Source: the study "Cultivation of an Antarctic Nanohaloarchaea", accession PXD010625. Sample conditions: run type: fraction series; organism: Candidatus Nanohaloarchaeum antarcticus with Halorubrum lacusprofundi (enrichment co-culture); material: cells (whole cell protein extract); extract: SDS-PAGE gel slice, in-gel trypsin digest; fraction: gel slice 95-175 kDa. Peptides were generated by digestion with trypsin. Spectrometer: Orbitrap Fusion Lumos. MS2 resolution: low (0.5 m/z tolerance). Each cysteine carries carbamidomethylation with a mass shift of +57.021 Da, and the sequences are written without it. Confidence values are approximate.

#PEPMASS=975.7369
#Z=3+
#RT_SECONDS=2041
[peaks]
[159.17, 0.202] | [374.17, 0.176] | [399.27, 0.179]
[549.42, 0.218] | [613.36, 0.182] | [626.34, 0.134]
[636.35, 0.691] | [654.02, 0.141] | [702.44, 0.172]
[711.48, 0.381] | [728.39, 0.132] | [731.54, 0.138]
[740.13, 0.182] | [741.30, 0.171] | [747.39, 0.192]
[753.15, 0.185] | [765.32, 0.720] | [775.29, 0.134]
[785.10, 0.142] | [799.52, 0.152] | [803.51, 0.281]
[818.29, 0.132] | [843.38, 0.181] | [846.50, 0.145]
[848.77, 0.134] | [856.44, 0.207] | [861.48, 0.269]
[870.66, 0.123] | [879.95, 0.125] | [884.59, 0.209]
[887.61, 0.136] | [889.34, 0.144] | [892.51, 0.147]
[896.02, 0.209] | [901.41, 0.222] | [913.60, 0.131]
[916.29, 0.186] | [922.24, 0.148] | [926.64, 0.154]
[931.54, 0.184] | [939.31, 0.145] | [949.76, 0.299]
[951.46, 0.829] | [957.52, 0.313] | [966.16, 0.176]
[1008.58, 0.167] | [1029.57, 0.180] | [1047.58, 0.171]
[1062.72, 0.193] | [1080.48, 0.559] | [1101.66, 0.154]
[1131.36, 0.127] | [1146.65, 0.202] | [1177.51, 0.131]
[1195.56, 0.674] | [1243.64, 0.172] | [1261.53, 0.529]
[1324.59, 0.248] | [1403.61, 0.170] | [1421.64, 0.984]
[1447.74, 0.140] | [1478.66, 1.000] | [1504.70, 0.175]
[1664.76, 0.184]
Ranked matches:
#1 EDEFKPDDAVDWGPEDEWESSSAER (confident)
Modifications: none; Molecular formula: C125H173N31O51; Theoretical neutral mass: 2924.1897 Da; Precursor mass error: -0.3 ppm; Backbone bonds with an ion: 14 of 24; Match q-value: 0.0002; Measured neutral mass: 2924.189 Da
Annotated peaks:
1478.66 → y13
1421.64 → y12
951.46 → y8
765.32 → y7
636.35 → y6
1195.56 → y10
1080.48 → y9
1261.53 → b11
711.48 → y12++
861.48 → b7
1324.59 → y11
549.42 → y5
1146.65 → b10
159.17 → imm W
747.39 → y7-H2O
753.15 → b13++
1664.76 → y14
740.13 → y13++
843.38 → b7-H2O
1029.57 → b9-H2O
374.17 → b3
1504.70 → b13
702.44 → y12-H2O++
1243.64 → b11-H2O
1047.58 → b9
1403.61 → y12-H2O
1447.74 → b12
728.39 → b6-H2O
1177.51 → y10-H2O